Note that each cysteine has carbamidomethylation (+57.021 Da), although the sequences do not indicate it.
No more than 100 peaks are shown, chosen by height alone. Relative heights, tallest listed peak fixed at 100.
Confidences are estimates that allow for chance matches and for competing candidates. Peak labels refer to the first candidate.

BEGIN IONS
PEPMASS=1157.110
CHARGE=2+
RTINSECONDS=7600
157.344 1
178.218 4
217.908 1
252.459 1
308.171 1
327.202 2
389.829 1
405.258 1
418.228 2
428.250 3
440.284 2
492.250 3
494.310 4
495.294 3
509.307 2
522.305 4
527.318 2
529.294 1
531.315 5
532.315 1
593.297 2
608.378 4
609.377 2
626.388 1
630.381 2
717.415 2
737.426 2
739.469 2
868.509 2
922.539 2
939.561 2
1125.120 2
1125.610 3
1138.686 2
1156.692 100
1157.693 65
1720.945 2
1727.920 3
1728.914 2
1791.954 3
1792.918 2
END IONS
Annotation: 492.250 = y4+ | 593.297 = y5+ | 1791.954 = y16+ | 522.305 = b5+ | 1720.945 = b16+ | 428.250 = y4-CH4SO+ | 1727.920 = y16-CH4SO+ | 494.310 = a5+ | 1125.120 = precursor-CH4SO++ | 1728.914 = y16-CH4SO+ M+1
Match: GITLHPELFSIDNGLLTPTM[Oxidation]K - uncertain, 60%

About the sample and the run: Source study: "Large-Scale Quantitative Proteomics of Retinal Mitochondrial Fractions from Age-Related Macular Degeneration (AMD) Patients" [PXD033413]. Taxon: Homo sapiens. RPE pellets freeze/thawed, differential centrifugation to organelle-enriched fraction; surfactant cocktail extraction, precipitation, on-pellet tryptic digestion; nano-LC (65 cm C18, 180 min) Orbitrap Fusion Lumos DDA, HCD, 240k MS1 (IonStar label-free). Digested with trypsin. The instrument used was Orbitrap Fusion Lumos.